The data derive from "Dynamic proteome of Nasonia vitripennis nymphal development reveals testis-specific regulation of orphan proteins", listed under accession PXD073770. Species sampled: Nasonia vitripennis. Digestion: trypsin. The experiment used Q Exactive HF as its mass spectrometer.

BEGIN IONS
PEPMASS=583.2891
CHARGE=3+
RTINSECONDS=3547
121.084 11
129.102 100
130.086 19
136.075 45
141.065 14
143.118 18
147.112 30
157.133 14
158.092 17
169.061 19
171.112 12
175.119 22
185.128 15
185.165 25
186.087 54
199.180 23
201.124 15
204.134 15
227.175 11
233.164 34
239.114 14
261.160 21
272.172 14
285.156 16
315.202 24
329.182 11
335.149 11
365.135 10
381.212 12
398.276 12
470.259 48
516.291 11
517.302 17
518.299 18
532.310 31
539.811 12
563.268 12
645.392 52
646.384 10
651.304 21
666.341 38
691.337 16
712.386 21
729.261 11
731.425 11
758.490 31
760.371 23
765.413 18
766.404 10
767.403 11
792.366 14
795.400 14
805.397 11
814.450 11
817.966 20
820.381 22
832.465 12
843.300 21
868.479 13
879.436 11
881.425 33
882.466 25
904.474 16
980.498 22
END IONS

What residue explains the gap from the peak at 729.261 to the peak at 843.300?
A difference of 114.039 is observed; it matches asparagine (N), residue mass 114.043.

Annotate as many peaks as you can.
[(147.112, "y1"), (204.134, "y2"), (532.310, "y5"), (645.392, "y6"), (729.261, "b6"), (365.135, "b6(2+)"), (843.300, "b7"), (129.102, "y1-H2O"), (130.086, "y1-NH3"), (792.366, "b14-H2O(2+)")]

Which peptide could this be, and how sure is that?
DHTNNM(+15.99)NFLLTNIGK
Probability: 90%
Looks chimeric with: KEYFINNAVAVDSFK/3 at m/z 582.30, with y3 381.212, y6 666.341, y7 765.413, b6 795.400